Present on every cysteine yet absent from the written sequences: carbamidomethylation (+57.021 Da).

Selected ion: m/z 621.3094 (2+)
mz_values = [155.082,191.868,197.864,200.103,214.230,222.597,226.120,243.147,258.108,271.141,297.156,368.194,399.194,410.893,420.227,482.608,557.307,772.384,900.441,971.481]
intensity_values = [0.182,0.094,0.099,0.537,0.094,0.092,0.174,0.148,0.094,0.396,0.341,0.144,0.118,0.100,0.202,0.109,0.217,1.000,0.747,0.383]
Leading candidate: AGAAAGAPAQAEEK
Confidence in the match: probable
PTMs: none
Molecular formula: C51H84N16O20
Error: -0.4 ppm
Cleavages seen: 5 of 13
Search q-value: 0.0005
Protein: Large ribosomal subunit protein bL12 (rplL, P0A466)
Location: 46-59
Protein's organism: Aquifex aeolicus
Measured neutral mass: 1240.604 Da
Termini: one end was not made by the enzyme
Ions assigned: 200.10 b3, 226.12 internal GAP, 243.15 a4, 271.14 b4, 297.16 internal PAQ, 368.19 internal APAQ, 399.19 b6, 772.38 y7, 900.44 y9, 971.48 y10

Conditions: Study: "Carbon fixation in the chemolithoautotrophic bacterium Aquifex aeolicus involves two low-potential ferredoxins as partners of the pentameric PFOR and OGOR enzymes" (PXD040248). This sample is of Aquifex aeolicus origin. Conditions of this sample: strain: VF5; material: cells; medium: SME mineral medium with thiosulfate under H2/CO2; time: late exponential phase; extract: total protein extract (5% SDS), S-Trap digestion. Digestion enzyme: trypsin. Acquisition details: instrument Q Exactive, fragmentation HCD.